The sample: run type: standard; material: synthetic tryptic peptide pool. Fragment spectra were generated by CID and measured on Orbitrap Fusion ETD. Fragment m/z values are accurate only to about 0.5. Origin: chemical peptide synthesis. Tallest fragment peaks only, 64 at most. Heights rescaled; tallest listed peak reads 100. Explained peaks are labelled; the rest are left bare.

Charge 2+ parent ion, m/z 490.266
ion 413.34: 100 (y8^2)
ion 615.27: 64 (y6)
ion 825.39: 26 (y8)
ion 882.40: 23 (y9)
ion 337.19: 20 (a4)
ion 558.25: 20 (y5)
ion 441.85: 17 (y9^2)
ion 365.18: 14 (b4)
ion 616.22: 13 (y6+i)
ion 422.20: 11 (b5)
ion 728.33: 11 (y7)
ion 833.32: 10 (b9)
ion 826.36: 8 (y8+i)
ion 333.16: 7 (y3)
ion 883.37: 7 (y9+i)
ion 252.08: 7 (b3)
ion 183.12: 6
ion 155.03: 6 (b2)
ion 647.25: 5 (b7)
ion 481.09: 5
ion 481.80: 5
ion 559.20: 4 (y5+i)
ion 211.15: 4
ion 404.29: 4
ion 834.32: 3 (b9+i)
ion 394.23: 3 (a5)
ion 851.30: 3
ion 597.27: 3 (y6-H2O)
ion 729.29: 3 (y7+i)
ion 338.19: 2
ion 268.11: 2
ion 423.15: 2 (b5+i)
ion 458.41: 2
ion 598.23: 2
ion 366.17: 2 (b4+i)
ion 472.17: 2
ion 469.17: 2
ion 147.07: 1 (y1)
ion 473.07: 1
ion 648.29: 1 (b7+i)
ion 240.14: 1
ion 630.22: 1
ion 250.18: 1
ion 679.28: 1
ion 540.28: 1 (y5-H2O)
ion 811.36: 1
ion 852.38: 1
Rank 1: PGPLGPQGEK
Estimated confidence: confident
Modified residues: none
Chemical formula: C43H70N12O14
Monoisotopic mass: 978.5134 Da
Intensity explained: 89%
Bond coverage: 7 of 9
Observed mass: 978.517 Da
Residues the ladder does not order: P6-Q7, G8-E9